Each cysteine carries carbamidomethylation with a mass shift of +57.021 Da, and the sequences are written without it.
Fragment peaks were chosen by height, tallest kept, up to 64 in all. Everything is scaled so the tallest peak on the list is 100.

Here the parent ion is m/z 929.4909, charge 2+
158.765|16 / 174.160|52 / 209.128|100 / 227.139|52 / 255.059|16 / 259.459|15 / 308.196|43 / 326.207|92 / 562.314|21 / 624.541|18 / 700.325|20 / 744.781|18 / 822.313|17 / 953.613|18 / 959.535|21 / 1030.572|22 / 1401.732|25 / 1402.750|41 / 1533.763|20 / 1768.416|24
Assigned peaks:
- y5, 562.314
- y9, 959.535
- y10 +A, 1030.572
- y14, 1401.732
- b2 +(+26.02)-IS, 227.139
- b3 +V, 326.207
- b7, 700.325
- b2-H2O, 209.128
- b3-H2O, 308.196
Ranking:
* (+26.02)-ISVMGGEQAANVLSTVQK (40%)
* none of these (60%)

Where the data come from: The sample was taken from Caenorhabditis elegans. The sample: material: whole worm lysate, RNA bait pulldown; time: gravid adult; medium: NGM plates with E. coli HB101. enzyme=trypsin. Instrument: Q Exactive. Peaks come from MaxQuant's processed lists, in which most multiply charged fragments are given as 1+.